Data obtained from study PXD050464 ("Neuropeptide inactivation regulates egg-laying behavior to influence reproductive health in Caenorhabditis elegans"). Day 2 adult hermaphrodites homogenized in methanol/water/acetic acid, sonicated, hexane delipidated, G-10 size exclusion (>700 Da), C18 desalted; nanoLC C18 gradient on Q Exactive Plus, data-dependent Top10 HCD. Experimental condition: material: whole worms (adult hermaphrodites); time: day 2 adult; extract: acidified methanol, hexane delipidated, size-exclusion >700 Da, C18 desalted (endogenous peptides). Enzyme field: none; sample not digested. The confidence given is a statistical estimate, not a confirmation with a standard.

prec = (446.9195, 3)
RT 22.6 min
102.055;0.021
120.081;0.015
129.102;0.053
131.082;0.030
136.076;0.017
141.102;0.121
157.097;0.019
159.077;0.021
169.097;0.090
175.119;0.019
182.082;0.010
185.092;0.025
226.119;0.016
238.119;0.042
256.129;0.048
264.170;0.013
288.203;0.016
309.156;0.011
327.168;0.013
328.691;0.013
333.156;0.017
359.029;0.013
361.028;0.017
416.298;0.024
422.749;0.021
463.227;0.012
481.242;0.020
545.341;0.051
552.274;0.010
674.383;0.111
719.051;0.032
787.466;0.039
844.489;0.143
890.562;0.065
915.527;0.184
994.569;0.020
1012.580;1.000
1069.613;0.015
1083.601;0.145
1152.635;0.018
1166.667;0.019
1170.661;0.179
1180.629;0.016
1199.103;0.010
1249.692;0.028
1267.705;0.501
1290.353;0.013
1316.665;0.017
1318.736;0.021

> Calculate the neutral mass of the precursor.
Take the m/z, subtract 1.00728, multiply what remains by 3, and you get 1337.737 Da.

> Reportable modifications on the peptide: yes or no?
No, none to report.

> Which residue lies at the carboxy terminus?
The residue is arginine (R).

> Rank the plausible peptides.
{"APSAPAGLEEKLR": "very high"}

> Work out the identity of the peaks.
102.06 Imm-E | 131.08 int SA-CO | 141.10 a2 | 157.10 int PS-CO | 159.08 int SA | 169.10 b2 | 175.12 y1 | 185.09 int PS | 226.12 int PAG | 238.12 b3-H2O | 256.13 b3 | 264.17 y4-H2O++ | 288.20 y2 | 309.16 b4-H2O | 327.17 b4 | 328.69 y5-H2O++ | 416.30 y3 | 422.75 y7++ | 481.24 int PSAPAG | 545.34 y4 | 552.27 b7 | 674.38 y5 | 787.47 y6 | 844.49 y7 | 915.53 y8 | 994.57 y9-H2O | 1012.58 y9 | 1152.64 y11-H2O | 1249.69 y12-H2O | 1267.71 y12